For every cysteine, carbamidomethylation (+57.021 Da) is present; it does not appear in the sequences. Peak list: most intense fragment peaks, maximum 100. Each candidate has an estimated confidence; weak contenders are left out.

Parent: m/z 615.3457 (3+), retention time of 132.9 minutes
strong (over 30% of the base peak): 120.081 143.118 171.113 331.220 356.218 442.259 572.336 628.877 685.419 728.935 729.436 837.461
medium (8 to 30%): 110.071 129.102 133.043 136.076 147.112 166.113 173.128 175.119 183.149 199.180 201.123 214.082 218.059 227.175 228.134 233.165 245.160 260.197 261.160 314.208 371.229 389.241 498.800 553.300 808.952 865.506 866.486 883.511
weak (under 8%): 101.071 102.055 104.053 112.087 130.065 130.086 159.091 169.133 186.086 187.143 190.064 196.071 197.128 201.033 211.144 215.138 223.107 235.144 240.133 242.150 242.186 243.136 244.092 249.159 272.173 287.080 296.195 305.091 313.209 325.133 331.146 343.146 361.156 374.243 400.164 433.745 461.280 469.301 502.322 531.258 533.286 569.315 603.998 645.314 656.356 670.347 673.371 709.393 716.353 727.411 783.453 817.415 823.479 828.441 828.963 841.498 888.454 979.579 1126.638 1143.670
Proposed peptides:
* GLGCSLLFIPLGAVDRR [99%]
Precursor error: +0.8 ppm | Bonds covered: 11 of 16 | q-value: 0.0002 | Source protein: Dol-P-Man:Man(7)GlcNAc(2)-PP-Dol alpha-1,6-mannosyltransferase (Alg12, Q8VDB2) | Location: 272-288 | Organism: Mus musculus
Fragment matches: immonium R-NH3 (112.087), immonium F (120.081), immonium C(cam) (133.043), a2 (143.118), y2^2 (166.113), b2 (171.113), SL-CO internal (173.128), y1 (175.119), IP-CO internal (183.149), GC-CO internal (190.064), LL-CO internal (199.180), SL internal (201.123), IP internal (211.144), GC internal (218.059), LL internal (227.175), b3 (228.134), LF-CO internal (233.165), LGA internal (242.150), LF internal (261.160), GCS-H2O internal (287.080), SLL-H2O internal (296.195), GCS internal (305.091), y2-H2O (313.209), SLL internal (314.208), LGC internal (331.146), y2 (331.220), CSL-H2O internal (343.146), CSL internal (361.156), LLF internal (374.243), y8-NH3^2 (433.745), y8^2 (442.259), y9^2 (498.800), PLGAVD internal (553.300), y10^2 (572.336), y11^2 (628.877), y6 (673.371), y12^2 (685.419), y13^2 (728.935), y13^2 iso1 (729.436), y14^2 (808.952), y15^2 (837.461), y8-H2O (865.506), y8-NH3 (866.486), y8 (883.511), y10-NH3 (1126.638), y10 (1143.670)

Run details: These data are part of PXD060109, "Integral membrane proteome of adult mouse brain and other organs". The sample comes from Mus musculus. Conditions of this sample: genotype: wild type; material: intestine; extract: integral membrane fraction (carbonate-extracted); time: adult. The protein sample was treated with trypsin for digestion.